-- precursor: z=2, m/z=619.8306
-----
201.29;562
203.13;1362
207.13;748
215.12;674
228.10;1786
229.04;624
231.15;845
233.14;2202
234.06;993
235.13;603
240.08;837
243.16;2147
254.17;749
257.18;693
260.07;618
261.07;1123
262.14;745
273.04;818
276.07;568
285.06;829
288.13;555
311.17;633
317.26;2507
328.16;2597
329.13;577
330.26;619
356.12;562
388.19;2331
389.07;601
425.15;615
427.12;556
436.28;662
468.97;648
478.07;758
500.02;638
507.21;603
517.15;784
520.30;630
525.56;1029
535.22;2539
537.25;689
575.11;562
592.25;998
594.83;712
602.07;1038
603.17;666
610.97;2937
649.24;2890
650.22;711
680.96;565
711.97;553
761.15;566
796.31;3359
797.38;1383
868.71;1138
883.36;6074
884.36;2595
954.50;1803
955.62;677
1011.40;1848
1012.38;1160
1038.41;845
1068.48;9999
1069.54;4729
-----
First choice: GIGGASFNFAGIK (0.99)
Theoretical neutral mass: 1237.6455 Da
Explained intensity: 66%
Bond coverage: 10 of 12
Species: Bacillus subtilis
Specificity: one end was not made by the enzyme
Peak labels: 1068.48 -> y11, 883.36 -> y8, 1069.54 -> y11 M+1, 796.31 -> y7, 610.97 -> prec-18(2+), 649.24 -> y6, 328.16 -> a5, 884.36 -> y8 M+1, 535.22 -> y5, 317.26 -> y3, 388.19 -> y4, 243.16 -> y2-17, 1011.40 -> y10, 954.50 -> y9, 228.10 -> b3, 797.38 -> y7 M+1, 1012.38 -> y10 M+1, 285.06 -> b4, 517.15 -> y5-18, 650.22 -> y6 M+1, 257.18 -> a4, 955.62 -> y9 M+1, 260.07 -> y2, 425.15 -> b6-18, 389.07 -> y4 M+1, 356.12 -> b5

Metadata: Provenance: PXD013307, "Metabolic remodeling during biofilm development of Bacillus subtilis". Organism of origin: Bacillus subtilis subsp. subtilis NCIB 3610 = ATCC 6051 = DSM 10. Experimental condition: strain: NCIB 3610; material: pellicle biofilm cells; time: 32 h. Protease: trypsin. Precursors were fragmented using HCD. Fragment m/z values are accurate only to about 0.5.